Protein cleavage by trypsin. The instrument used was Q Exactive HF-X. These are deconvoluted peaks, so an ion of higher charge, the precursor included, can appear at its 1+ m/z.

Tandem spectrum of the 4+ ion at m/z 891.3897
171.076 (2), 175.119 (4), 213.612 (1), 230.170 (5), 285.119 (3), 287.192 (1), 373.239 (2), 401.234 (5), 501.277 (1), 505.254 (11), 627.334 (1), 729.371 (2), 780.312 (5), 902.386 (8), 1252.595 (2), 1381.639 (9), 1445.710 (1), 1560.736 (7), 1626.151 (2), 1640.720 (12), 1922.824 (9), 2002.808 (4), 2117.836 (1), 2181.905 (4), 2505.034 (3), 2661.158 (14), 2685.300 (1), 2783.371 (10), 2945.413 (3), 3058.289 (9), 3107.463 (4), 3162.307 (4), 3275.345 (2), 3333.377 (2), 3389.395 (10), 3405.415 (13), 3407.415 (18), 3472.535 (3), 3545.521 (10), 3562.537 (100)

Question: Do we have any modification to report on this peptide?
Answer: Yes (a TMT 6/10/11-plex tag on the N-terminus, carbamidomethylation on C5, a TMT 6/10/11-plex tag on K8, carbamidomethylation on C11, a TMT 6/10/11-plex tag on K18, carbamidomethylation on C20 and carbamidomethylation on C22).

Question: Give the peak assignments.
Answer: 175.119 y1 +R, 505.254 y4 +C(cam)GL, 780.312 y6 +C(cam)D, 1252.595 y8 +K(tmt)D, 1381.639 y9 +E, 1640.720 y12 +GSD, 2002.808 y15 +C(cam)SD, 2117.836 y16 +D, 2661.158 y19 +GK(tmt)E, 3162.307 y23, 287.192 b1 +(tmt)-G, 401.234 b2 +N, 627.334 b4 +PE, 902.386 b6 +C(cam)D, 1445.710 b9 +GK(tmt)E, 1560.736 b10 +D, 1922.824 b13 +C(cam)SD, 2181.905 b16 +GSD, 3058.289 b21, 3275.345 b23 +C(cam)G, 373.239 a2, 3562.537 p, 230.170 cleaved tag

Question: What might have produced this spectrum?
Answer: (tmt)-GNPEC(cam)DGK(tmt)EDC(cam)SDGSDEK(tmt)DC(cam)DC(cam)GLR
Reliability: 99%
Could also be: none in contention

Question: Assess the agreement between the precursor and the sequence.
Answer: Expected m/z 891.3903; deviation -0.7 ppm.

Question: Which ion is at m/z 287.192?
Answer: m/z 287.192 represents b1, namely the first residue (G), charge 1+.

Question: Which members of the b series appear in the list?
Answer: b1, b2, b4, b6, b9, b10, b13, b16, b21 and b23.